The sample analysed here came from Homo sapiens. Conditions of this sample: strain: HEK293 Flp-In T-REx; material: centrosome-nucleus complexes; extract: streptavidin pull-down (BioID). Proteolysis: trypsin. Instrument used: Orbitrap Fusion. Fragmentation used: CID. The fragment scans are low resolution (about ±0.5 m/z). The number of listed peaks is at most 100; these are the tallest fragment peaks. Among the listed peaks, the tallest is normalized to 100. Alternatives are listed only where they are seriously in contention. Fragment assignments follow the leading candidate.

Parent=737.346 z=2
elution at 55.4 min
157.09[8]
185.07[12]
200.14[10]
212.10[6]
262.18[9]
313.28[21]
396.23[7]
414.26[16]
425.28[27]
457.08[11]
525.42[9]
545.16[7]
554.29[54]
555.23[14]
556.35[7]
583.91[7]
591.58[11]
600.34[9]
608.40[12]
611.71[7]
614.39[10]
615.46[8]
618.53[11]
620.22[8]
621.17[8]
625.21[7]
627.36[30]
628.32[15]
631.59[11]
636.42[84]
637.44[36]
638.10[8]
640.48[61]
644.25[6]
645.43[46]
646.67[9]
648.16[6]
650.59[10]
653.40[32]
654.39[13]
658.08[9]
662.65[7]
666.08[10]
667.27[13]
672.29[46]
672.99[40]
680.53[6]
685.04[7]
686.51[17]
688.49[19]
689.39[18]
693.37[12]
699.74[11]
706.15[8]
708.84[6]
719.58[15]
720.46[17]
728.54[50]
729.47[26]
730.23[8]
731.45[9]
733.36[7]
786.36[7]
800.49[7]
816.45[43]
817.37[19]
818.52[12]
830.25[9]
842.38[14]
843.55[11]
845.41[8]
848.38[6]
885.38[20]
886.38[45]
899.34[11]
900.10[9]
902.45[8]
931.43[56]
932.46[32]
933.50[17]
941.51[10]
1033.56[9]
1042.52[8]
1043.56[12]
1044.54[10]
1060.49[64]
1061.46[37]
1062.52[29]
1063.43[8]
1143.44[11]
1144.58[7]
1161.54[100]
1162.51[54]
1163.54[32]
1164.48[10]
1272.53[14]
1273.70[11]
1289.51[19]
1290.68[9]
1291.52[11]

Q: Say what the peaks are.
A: 262.18 (y2), 425.28 (y3), 554.29 (y4), 653.40 (y5), 816.45 (y6), 931.43 (y7), 1060.49 (y8), 1161.54 (y9), 1289.51 (y10), 645.43 (y10^2), 185.07 (b2), 313.28 (b3), 414.26 (b4), 1042.52 (y8-H2O), 1272.53 (y10-NH3), 396.23 (b4-H2O), 902.45 (b8-H2O), 157.09 (y1-H2O or a2), 728.54 (precursor-H2O^2), 555.23 (y4 13C), 654.39 (y5 13C), 817.37 (y6 13C), 932.46 (y7 13C), 1061.46 (y8 13C), 1162.51 (y9 13C), 1273.70 (y10-NH3 13C), 1290.68 (y10 13C)

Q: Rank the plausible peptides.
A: LAQTEDYVEYSR [99%]

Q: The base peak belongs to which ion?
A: mz=1161.54; ion=y9; description=the last 9 residues (TEDYVEYSR), charge 1+

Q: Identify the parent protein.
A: Pre-mRNA-splicing factor SLU7 (SLU7, O95391), residues 391 to 402.